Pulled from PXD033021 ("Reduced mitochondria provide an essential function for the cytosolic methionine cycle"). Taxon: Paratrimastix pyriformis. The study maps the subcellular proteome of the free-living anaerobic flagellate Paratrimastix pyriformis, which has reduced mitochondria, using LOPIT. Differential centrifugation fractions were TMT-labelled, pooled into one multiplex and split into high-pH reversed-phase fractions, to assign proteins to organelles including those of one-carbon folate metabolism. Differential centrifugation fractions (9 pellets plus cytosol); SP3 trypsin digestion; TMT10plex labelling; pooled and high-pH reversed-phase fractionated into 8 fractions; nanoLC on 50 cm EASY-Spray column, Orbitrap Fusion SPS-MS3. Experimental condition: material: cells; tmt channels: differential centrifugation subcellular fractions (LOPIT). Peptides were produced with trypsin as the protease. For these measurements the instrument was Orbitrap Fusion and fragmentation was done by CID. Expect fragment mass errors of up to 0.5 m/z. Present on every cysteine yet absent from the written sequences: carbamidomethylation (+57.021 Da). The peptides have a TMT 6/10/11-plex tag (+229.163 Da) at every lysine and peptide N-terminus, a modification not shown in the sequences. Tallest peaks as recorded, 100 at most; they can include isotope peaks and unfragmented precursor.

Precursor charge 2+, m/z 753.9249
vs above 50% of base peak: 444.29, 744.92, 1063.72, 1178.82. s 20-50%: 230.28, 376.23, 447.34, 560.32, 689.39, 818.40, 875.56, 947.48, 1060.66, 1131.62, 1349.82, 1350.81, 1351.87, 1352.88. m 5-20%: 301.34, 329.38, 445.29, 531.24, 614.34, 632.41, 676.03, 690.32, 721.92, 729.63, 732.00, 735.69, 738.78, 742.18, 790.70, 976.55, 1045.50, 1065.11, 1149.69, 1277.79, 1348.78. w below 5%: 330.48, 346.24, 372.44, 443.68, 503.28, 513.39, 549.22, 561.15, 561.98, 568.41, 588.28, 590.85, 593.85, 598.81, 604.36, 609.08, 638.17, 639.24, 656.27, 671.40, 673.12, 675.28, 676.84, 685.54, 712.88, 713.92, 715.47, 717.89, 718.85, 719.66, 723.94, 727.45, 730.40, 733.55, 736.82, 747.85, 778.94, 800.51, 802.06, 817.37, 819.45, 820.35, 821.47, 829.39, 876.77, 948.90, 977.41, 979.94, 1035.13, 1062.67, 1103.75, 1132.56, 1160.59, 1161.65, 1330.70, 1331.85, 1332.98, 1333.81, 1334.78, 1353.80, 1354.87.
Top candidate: VDSTGEELAK
Confidence: 99%
Close rivals: none close
Mods: only the fixed ones
Theoretical neutral mass: 1505.8343 Da
Explained intensity: 62%
Organism: Paratrimastix pyriformis
Observed mass: 1505.835 Da
Matched peaks:
376.23 → y1 +K
447.34 → y2 +A
560.32 → y3 +L
875.56 → y6 +GEE
976.55 → y7 +T
1063.72 → y8 +S
1178.82 → y9 +D
329.38 → b1 +V
444.29 → b2 +D
531.24 → b3 +S
632.41 → b4 +T
947.48 → b7 +GEE
1060.66 → b8 +L
1131.62 → b9 +A
1160.59 → y9-H2O
513.39 → b3-H2O
614.34 → b4-H2O
301.34 → a1
503.28 → a3
604.36 → a4
689.39 → b5 or y4
818.40 → b6 or y5
744.92 → p-H2O^2+
445.29 → b2 iso1
561.15 → y3 iso1
977.41 → y7 iso1
1132.56 → b9 iso1